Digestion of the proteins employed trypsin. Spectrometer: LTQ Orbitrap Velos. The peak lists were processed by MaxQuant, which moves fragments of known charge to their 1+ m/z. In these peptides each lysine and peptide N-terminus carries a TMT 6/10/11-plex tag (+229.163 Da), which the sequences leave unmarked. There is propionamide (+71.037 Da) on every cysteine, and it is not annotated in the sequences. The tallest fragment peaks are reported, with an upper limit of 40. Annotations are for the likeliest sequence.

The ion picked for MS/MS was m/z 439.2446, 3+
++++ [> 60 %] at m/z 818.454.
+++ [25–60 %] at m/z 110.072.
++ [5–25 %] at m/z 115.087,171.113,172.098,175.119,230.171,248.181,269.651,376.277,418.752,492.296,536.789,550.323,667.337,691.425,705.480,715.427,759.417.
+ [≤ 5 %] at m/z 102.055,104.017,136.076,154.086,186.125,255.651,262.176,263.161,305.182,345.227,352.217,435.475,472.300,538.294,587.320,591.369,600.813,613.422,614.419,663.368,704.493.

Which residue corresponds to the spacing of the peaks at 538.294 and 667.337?
Between the peaks lies a gap of 129.043, matching glutamate (E), for which the residue mass is 129.043.

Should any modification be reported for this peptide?
No, there is none to report.

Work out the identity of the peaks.
- immonium E, 102.055
- immonium H, 110.072
- whole tag, 230.171
- b3 2+, 269.651
- y1, 376.277
- b3, 538.294
- y2, 550.323
- b4, 667.337

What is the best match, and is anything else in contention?
HGNEVCK
Est. probability: 90%

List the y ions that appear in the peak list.
y1 and y2.

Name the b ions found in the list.
b3 and b4.

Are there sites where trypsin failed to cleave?
Missed cleavages: none.

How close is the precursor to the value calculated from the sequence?
The computed m/z is 439.2446; the error is therefore 0.0 ppm.